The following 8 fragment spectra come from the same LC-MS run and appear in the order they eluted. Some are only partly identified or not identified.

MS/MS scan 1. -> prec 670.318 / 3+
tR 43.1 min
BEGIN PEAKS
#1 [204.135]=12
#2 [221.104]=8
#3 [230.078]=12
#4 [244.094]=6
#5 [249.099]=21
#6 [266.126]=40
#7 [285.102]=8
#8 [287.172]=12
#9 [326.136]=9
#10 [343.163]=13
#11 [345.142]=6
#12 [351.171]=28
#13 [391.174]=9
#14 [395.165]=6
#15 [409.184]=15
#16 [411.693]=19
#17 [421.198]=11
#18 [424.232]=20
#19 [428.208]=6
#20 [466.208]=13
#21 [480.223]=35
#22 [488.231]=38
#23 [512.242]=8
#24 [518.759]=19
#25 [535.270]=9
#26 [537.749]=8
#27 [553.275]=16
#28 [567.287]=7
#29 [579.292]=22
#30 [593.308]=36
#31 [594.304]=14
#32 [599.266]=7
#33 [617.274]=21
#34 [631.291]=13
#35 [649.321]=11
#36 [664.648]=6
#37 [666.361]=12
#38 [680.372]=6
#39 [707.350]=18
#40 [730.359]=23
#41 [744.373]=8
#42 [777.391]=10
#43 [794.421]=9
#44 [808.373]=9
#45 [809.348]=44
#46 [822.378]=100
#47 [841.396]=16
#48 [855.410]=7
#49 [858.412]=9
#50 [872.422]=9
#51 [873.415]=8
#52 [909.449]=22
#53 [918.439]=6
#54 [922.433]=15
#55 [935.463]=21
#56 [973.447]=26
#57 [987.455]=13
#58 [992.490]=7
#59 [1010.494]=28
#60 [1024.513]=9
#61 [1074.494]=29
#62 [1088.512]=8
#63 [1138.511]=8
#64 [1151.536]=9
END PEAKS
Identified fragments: 204.14 y(2) | 351.17 y(3) | 488.23 y(4) | 617.27 y(5) | 730.36 y(6) | 858.41 y(7) | 973.45 y(8) | 1074.49 y(9) | 537.75 y(9)++ | 872.42 y(15)++ | 266.13 b(2) | 409.18 b(3) | 480.22 b(4) | 593.31 b(5) | 707.35 b(6) | 822.38 b(7) | 411.69 b(7)++ | 935.46 b(8) | 518.76 b(9)++ | 1151.54 b(10) | 287.17 y(3)-CH4SO | 424.23 y(4)-CH4SO | 553.28 y(5)-CH4SO | 599.27 y(5)-H2O | 666.36 y(6)-CH4SO | 794.42 y(7)-CH4SO | 841.40 y(7)-NH3 | 421.20 y(7)-NH3++ | 909.45 y(8)-CH4SO | 1010.49 y(9)-CH4SO | 249.10 b(2)-NH3 | 391.17 b(3)-H2O | 918.44 b(8)-NH3 | 631.29 b(11)-H2O++ | 664.65 p-NH3+++ | 230.08 internal ND | 244.09 internal DQ | 285.10 internal HM[Oxidation] | 343.16 internal QE[Methyl]A | 345.14 internal TDQ
Assignment: HQE[Methyl]ALNDLTDQLEHM[Oxidation]GK
Confidence in the match: 0.90
Other contenders: none close
Molecular formula: C83H133N25O31S
Bonds covered: 14 of 16
Source protein: Paramyosin (MEDL_24660, A0A8S3RM96)
Position in protein: 122-138
Precursor neutral mass: 2007.932 Da
Residues whose order the peaks leave open: H1-Q2, G16-K17

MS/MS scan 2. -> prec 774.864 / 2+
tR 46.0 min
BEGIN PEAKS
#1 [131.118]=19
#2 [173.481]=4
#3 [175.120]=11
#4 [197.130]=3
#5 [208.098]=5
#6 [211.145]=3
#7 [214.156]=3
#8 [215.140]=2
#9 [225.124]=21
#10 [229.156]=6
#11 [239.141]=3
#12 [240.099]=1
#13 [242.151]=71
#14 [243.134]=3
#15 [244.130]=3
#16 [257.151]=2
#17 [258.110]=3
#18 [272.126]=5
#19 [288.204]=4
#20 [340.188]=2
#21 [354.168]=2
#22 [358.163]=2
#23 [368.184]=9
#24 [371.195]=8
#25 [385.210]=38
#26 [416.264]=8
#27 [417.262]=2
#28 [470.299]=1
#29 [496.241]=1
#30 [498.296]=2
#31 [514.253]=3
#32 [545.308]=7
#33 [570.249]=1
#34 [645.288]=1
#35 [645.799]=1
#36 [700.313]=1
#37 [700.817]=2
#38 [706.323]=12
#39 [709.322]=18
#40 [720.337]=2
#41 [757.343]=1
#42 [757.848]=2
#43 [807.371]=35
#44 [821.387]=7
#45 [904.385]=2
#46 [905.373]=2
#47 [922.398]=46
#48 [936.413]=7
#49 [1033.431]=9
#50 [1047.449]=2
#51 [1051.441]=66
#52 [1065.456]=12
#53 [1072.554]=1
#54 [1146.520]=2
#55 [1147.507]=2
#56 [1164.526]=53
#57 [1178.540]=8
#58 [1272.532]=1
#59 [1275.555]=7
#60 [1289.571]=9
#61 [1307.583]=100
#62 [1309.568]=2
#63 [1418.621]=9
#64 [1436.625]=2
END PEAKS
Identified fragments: 175.12 y(1) | 288.20 y(2) | 416.26 y(3) | 545.31 y(4) | 706.32 y(5) | 807.37 y(6) | 922.40 y(7) | 1051.44 y(8) | 1164.53 y(9) | 1307.58 y(10) | 242.15 b(2) | 385.21 b(3) | 498.30 b(4) | 904.39 y(7)-H2O | 905.37 y(7)-NH3 | 1033.43 y(8)-H2O | 1146.52 y(9)-H2O | 1147.51 y(9)-NH3 | 1289.57 y(10)-H2O | 645.29 y(10)-H2O++ | 1418.62 y(11)-NH3 | 709.32 y(11)-H2O++ | 225.12 b(2)-NH3 | 368.18 b(3)-NH3 | 214.16 a(2) | 470.30 a(4) | 215.14 internal LE-CO | 229.16 internal E[Methyl]L-CO | 239.14 internal E[Methyl]L-H2O | 240.10 internal EQ-H2O | 243.13 internal LE | 244.13 internal QE[Methyl]-CO | 257.15 internal E[Methyl]L | 258.11 internal EQ | 272.13 internal QE[Methyl] | 358.16 internal LED | 371.20 internal EQL | 514.25 internal QE[Methyl]LE
Assignment: IQE[Methyl]LEDTC[Carboxymethyl]EQLR
Confidence in the match: 0.90
Other contenders: none close
Molecular formula: C63H105N17O26S
Bonds covered: 10 of 11
Source protein: Paramyosin (MEDL_24660, A0A8S3RM96)
Position in protein: 323-334
Precursor neutral mass: 1547.713 Da
Residues whose order the peaks leave open: I1-Q2

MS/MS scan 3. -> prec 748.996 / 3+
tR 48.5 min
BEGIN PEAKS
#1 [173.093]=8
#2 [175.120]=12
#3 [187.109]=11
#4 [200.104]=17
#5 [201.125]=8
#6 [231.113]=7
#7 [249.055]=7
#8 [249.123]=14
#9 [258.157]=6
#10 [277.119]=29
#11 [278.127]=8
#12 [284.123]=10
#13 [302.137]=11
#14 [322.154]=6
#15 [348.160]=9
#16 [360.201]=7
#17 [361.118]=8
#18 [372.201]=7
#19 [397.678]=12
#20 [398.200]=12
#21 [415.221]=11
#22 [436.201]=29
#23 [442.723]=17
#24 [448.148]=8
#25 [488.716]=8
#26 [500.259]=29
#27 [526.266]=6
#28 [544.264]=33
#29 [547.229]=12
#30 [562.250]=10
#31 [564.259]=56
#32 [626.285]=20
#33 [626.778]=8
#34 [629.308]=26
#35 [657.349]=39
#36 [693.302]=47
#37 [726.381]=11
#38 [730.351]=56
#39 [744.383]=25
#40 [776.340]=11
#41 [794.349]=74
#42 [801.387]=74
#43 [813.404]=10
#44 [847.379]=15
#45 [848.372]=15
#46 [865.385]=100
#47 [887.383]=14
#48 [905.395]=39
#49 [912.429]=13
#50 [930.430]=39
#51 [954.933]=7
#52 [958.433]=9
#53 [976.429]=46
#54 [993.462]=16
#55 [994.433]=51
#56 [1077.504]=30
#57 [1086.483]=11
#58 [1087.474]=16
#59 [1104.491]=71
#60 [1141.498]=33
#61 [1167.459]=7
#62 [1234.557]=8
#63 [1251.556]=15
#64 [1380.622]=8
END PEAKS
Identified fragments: 175.12 y(1) | 322.15 y(2) | 436.20 y(3) | 564.26 y(4) | 693.30 y(5) | 794.35 y(6) | 397.68 y(6)++ | 865.39 y(7) | 994.43 y(8) | 1141.50 y(9) | 302.14 b(2) | 415.22 b(3) | 544.26 b(4) | 657.35 b(5) | 744.38 b(6) | 905.40 b(7) | 976.43 b(8) | 488.72 b(8)++ | 1104.49 b(9) | 1251.56 b(10) | 626.29 b(10)++ | 1380.62 b(11) | 258.16 y(2)-CH4SO | 372.20 y(3)-CH4SO | 500.26 y(4)-CH4SO | 547.23 y(4)-NH3 | 730.35 y(6)-CH4SO | 776.34 y(6)-H2O | 801.39 y(7)-CH4SO | 847.38 y(7)-H2O | 848.37 y(7)-NH3 | 930.43 y(8)-CH4SO | 1077.50 y(9)-CH4SO | 562.25 y(9)-H2O++ | 626.78 y(10)-NH3++ | 284.12 b(2)-H2O | 398.20 b(3)-NH3 | 726.38 b(6)-H2O | 887.38 b(7)-H2O | 958.43 b(8)-H2O | 1086.48 b(9)-H2O | 1087.47 b(9)-NH3 | 173.09 internal AT | 200.10 internal AQ | 201.13 internal LS | 249.06 internal SC[Carboxymethyl] | 249.12 internal FE-CO | 277.12 internal FE | 348.16 internal FEA | 361.12 internal C[Carboxymethyl]AQ | 448.15 internal SC[Carboxymethyl]AQ
Assignment: K[Carboxymethyl]DLELSC[Carboxymethyl]AQFEATEQNM[Oxidation]R
Confidence in the match: 0.75
Other contenders: something else - 0.25
Precursor neutral mass: 2243.966 Da

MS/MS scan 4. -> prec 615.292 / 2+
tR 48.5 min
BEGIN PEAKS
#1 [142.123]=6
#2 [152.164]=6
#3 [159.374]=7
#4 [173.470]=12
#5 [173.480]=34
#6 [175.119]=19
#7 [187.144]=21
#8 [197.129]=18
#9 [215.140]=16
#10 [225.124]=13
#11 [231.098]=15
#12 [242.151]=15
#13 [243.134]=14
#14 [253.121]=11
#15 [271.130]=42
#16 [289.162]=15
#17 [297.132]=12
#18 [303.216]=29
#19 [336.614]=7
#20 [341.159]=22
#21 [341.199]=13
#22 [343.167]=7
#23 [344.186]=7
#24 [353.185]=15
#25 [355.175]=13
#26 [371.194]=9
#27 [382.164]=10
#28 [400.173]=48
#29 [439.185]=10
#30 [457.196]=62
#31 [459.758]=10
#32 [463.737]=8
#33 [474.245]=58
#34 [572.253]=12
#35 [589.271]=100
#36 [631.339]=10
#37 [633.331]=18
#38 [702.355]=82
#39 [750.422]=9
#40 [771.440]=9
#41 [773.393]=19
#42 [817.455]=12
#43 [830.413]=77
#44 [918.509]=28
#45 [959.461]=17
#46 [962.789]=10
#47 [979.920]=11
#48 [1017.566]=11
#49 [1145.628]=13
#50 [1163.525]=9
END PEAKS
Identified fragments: 175.12 y(1) | 289.16 y(2) | 474.25 y(4) | 589.27 y(5) | 702.36 y(6) | 773.39 y(7) | 830.41 y(8) | 959.46 y(9) | 271.13 b(2) | 400.17 b(3) | 457.20 b(4) | 253.12 b(2)-H2O | 382.16 b(3)-H2O | 439.19 b(4)-H2O | 243.13 a(2) | 242.15 internal GAL | 371.19 internal LEGA
Assignment: [Formyl]-ELEGALDNANR
Confidence in the match: 0.85
Other contenders: something else - 0.15
Molecular formula: C49H80N16O21
Bonds covered: 8 of 10
Source protein: Paramyosin (MEDL_24660, A0A8S3RM96)
Position in protein: 551-561
Precursor neutral mass: 1228.569 Da
Residues whose order the peaks leave open: E1-L2, N8-A9

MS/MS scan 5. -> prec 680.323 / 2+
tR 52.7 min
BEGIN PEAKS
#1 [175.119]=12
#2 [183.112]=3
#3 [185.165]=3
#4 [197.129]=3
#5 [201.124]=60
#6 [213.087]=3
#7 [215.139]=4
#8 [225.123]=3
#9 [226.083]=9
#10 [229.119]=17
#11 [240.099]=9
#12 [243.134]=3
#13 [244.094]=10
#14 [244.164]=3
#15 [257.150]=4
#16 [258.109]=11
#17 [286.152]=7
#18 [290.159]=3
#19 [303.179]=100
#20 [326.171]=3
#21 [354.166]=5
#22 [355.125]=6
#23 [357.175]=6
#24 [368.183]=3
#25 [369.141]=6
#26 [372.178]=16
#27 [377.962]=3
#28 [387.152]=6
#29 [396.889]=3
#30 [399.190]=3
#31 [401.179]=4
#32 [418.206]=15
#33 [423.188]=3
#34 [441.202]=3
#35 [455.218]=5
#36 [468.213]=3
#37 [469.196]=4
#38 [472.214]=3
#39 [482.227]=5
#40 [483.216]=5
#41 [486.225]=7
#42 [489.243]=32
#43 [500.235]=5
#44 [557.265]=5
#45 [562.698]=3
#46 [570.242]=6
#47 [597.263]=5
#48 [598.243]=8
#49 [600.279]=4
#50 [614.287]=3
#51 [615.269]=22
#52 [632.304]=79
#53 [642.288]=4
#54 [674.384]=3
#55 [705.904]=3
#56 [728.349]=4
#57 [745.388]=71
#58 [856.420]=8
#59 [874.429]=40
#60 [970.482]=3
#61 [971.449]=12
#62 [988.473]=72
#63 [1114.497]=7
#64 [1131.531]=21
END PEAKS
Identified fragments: 175.12 y(1) | 303.18 y(2) | 418.21 y(3) | 489.24 y(4) | 632.30 y(5) | 745.39 y(6) | 874.43 y(7) | 988.47 y(8) | 1131.53 y(9) | 229.12 b(2) | 372.18 b(3) | 486.23 b(4) | 615.27 b(5) | 728.35 b(6) | 286.15 y(2)-NH3 | 401.18 y(3)-NH3 | 472.21 y(4)-NH3 | 614.29 y(5)-H2O | 856.42 y(7)-H2O | 971.45 y(8)-NH3 | 1114.50 y(9)-NH3 | 557.27 y(9)-H2O++ | 354.17 b(3)-H2O | 468.21 b(4)-H2O | 469.20 b(4)-NH3 | 598.24 b(5)-NH3 | 201.12 a(2) | 215.14 internal EL-CO | 225.12 internal EL-H2O | 226.08 internal NE-H2O | 240.10 internal E[Methyl]N-H2O | 243.13 internal EL | 244.09 internal NE | 257.15 internal LE[Methyl] | 258.11 internal E[Methyl]N | 369.14 internal E[Methyl]NE-H2O | 387.15 internal E[Methyl]NE | 500.24 internal LE[Methyl]NE
Assignment: DLE[Methyl]NELE[Methyl]ADQR
Confidence in the match: 0.90
Other contenders: none close
Molecular formula: C55H90N16O24
Bonds covered: 9 of 10
Source protein: Paramyosin (MEDL_24660, A0A8S3RM96)
Position in protein: 748-758
Precursor neutral mass: 1358.631 Da
Residues whose order the peaks leave open: D1-L2

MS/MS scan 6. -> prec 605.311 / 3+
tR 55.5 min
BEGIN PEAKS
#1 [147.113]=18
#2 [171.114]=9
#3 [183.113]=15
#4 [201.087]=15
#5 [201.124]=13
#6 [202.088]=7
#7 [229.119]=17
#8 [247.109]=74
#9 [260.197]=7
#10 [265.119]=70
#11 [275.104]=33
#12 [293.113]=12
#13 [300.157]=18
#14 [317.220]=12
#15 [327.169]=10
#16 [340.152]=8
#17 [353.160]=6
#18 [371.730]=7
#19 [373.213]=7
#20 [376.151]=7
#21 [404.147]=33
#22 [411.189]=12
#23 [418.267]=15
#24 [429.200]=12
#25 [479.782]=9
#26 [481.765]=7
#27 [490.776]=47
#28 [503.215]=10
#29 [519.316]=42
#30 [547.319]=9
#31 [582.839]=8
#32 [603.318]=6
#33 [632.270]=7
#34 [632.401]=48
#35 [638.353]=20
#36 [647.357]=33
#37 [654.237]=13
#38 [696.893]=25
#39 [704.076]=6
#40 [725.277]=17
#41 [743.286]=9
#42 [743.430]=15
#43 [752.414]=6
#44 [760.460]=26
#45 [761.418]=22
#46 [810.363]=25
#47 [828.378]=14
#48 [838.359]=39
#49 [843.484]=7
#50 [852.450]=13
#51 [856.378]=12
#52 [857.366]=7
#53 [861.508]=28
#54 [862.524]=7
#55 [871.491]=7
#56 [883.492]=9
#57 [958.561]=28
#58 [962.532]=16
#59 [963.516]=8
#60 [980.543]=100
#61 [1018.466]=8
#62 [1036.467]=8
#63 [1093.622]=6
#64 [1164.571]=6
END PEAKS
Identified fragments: -
Assignment: no confident match
Precursor neutral mass: 1812.911 Da

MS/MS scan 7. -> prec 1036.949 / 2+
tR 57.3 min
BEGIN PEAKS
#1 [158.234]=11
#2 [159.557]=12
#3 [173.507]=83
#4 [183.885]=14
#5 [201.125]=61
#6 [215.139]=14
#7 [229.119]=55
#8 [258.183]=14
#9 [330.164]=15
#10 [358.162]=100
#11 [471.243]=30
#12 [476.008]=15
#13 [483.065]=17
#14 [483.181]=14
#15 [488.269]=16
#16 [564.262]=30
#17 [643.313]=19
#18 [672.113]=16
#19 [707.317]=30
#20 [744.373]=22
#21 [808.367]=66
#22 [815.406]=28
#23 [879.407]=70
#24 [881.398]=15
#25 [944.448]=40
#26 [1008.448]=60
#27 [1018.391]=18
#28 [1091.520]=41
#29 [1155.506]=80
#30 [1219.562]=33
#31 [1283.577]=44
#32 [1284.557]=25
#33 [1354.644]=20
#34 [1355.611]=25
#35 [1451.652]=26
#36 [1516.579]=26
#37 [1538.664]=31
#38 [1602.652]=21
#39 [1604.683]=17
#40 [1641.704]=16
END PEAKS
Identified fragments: 564.26 y(4) | 707.32 y(5) | 808.37 y(6) | 879.41 y(7) | 1008.45 y(8) | 1155.51 y(9) | 1283.58 y(10) | 1602.65 y(13) | 229.12 b(2) | 358.16 b(3) | 471.24 b(4) | 815.41 y(7)-CH4SO | 944.45 y(8)-CH4SO | 1091.52 y(9)-CH4SO | 1538.66 y(13)-CH4SO | 201.13 a(2) | 330.16 a(3)
Assignment: DLELSC[Carboxymethyl]AQFEATE[Methyl]QNM[Oxidation]R
Confidence in the match: 0.90
Other contenders: none close
Molecular formula: C84H133N23O34S2
Bonds covered: 10 of 16
Source protein: Paramyosin (MEDL_24660, A0A8S3RM96)
Position in protein: 103-119
Precursor neutral mass: 2071.883 Da
Residues whose order the peaks leave open: D1-L2, S5-A7, Q14-R17

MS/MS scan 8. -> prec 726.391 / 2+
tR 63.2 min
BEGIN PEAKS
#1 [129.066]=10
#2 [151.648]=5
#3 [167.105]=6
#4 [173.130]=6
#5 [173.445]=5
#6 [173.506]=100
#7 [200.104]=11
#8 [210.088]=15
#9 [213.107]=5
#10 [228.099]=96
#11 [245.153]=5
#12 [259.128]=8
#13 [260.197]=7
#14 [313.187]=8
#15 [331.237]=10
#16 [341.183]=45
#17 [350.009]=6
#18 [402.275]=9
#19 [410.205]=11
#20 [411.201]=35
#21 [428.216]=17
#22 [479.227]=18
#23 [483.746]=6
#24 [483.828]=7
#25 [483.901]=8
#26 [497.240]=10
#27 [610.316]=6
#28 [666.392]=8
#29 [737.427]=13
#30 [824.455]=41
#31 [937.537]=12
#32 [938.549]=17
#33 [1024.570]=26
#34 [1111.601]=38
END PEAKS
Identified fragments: 260.20 y(2) | 331.24 y(3) | 402.28 y(4) | 666.39 y(6) | 737.43 y(7) | 824.46 y(8) | 937.54 y(9) | 1024.57 y(10) | 1111.60 y(11) | 228.10 b(2) | 341.18 b(3) | 428.22 b(4) | 210.09 b(2)-H2O | 410.21 b(4)-H2O | 497.24 b(5)-H2O | 610.32 b(6)-H2O | 200.10 a(2) | 313.19 a(3)
Assignment: [Formyl]-AQLSSLSATYAALK
Confidence in the match: 0.90
Other contenders: none close
Molecular formula: C64H106N16O22
Bonds covered: 10 of 13
Source protein: Paramyosin (MEDL_24660, A0A8S3RM96)
Position in protein: 285-298
Precursor neutral mass: 1450.767 Da
Residues whose order the peaks leave open: A1-Q2, T9-Y10, L13-K14

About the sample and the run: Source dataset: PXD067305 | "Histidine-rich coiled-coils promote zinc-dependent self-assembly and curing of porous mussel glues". The biological material was derived from Mytilus edulis. The protein sample was treated with trypsin for digestion. Instrument | Orbitrap Fusion.